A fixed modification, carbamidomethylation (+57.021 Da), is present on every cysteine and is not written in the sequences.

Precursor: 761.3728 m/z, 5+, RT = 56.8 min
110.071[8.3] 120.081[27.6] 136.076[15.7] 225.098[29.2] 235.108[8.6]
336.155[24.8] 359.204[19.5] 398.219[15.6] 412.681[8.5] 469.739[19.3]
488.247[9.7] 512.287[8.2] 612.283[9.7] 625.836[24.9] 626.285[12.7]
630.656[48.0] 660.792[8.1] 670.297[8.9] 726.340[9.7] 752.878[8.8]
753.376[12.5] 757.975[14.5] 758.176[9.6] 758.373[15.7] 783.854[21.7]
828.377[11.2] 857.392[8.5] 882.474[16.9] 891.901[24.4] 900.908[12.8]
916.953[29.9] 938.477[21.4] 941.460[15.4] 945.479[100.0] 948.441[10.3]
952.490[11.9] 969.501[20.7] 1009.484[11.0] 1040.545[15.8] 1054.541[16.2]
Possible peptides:
#1 SHSDGKPN(+0.98)GPSSVSLDFSLPGVEHVYGIPEHADTLR, 0.85
#2 anything else, 0.15
Modifications: deamidation on N8
Formula: C166H252N46O57
Calculated mass: 3801.8234 Da
Precursor mass error: +1.1 ppm
Share of listed intensity explained: 60%
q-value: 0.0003
Neutral mass: 3801.828 Da
Fragment matches: 110.071 -> imm(H), 120.081 -> imm(F), 136.076 -> imm(Y), 225.098 -> b2, 235.108 -> internal FS, 412.681 -> b8^2, 469.739 -> y8^2, 626.285 -> b13^2, 630.656 -> y17^3, 660.792 -> b14-18^2, 726.340 -> b15^2, 757.975 -> parent-17^5, 758.176 -> parent-17^5 13C, 758.373 -> parent-17^5 13C2, 783.854 -> b16^2, 857.392 -> b17^2, 891.901 -> b18-18^2, 900.908 -> b18^2, 938.477 -> y8, 945.479 -> y17^2, 948.441 -> b19-18^2

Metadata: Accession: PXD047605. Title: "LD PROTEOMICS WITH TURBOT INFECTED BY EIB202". The sample material stems from Scophthalmus maximus. Sample details: material: liver lipid droplets; time: 48 hours post-injection; treatment: PBS injection (control). Protein cleavage by trypsin. Data were collected with HCD fragmentation on Q Exactive HF.